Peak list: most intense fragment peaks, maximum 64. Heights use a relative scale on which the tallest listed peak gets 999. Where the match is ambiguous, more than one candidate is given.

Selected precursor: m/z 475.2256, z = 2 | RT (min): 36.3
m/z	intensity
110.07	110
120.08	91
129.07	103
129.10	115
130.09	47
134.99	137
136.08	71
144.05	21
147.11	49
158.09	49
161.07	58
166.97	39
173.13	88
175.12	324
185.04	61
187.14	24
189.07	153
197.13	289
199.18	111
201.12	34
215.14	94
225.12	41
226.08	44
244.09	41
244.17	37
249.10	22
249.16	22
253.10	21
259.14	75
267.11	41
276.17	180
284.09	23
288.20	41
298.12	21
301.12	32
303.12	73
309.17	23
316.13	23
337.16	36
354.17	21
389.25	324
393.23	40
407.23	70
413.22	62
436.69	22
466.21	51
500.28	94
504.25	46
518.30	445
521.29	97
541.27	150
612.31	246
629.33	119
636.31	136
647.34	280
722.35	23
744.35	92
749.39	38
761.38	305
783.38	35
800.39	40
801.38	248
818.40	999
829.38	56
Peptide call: MGNEELTR
Est. probability: 99%
Modifications: none; Chemical formula: C37H64N12O15S; Theoretical neutral mass: 948.4335 Da; Precursor error: +3.3 ppm; Matched intensity: 63%; Protein match: THO complex subunit 1 (THOC1, Q96FV9); Organism: Homo sapiens; Observed mass: 948.437 Da
Annotated peaks: y1-NH3 158.09, a2 161.07, y1 175.12, int LT-CO 187.14, b2 189.07, int LT-H2O 197.13, int LT 215.14, int NE-H2O 226.08, int NE 244.09, y2-NH3 259.14, y2 276.17, int GNE 301.12, b3 303.12, y3 389.25, y4-H2O 500.28, y4 518.30, y5-H2O 629.33, y5 647.34, y6-NH3 744.35, y6 761.38, y7-H2O 800.39, y7-NH3 801.38, y7 818.40

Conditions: The sample under study is from Homo sapiens. Fragmentation type: HCD.